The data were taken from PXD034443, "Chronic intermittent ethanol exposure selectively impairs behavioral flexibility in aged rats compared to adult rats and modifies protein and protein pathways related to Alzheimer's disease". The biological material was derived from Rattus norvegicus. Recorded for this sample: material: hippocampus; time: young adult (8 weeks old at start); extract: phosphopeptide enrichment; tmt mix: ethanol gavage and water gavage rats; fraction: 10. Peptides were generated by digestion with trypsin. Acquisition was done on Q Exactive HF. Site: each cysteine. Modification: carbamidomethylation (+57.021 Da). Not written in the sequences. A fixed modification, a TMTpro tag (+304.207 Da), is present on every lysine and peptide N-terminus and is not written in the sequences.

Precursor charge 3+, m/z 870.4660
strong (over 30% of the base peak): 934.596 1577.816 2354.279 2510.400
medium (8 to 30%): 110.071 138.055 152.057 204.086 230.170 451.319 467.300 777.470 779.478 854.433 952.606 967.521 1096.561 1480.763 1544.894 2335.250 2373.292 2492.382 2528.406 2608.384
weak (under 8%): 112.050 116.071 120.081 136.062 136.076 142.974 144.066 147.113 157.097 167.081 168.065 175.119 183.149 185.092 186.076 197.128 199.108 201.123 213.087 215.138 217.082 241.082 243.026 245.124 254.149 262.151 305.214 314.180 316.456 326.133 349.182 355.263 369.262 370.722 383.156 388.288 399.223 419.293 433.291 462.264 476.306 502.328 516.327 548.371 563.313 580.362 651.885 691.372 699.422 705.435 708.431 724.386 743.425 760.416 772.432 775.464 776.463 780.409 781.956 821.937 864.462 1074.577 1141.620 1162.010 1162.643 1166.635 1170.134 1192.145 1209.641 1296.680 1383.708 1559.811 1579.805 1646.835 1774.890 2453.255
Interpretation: KQS[Phospho]PPSSLEIYQTLSSR
Match confidence: 98%
Not ruled out: n/a
Formula: C99[13C]14H188N25[15N]4O38P
Theoretical neutral mass: 2608.3759 Da
Precursor error: +0.1 ppm
Explained intensity: 33%
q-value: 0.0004
Source protein: Stromal interaction molecule 2 (Stim2, A0A8I6A6S4)
Taxon: Rattus norvegicus
Measured neutral mass: 2608.376 Da
Residues whose order the peaks leave open: none
Labelled peaks: {"Y immonium": 136.076, "y1": 175.119, "y2-17": 245.124, "y2": 262.151, "whole tag": 305.214, "y3": 349.182, "b1^2": 369.262, "b2^2": 433.291, "y4": 462.264, "b4-98^2": 516.327, "y5": 563.313, "b7-98^2": 651.885, "y6": 691.372, "b8-98^2": 708.431, "y14-18^2": 780.409, "b9^2": 821.937, "y7": 854.433, "prec-18^3": 864.462, "b3-98": 934.596, "y8": 967.521, "y9": 1096.561, "y10": 1209.641, "y11": 1296.680, "y12": 1383.708, "y13": 1480.763, "b9-98": 1544.894, "y14-18": 1559.811, "y14": 1577.816, "y15-98": 1646.835, "y16-98": 1774.890}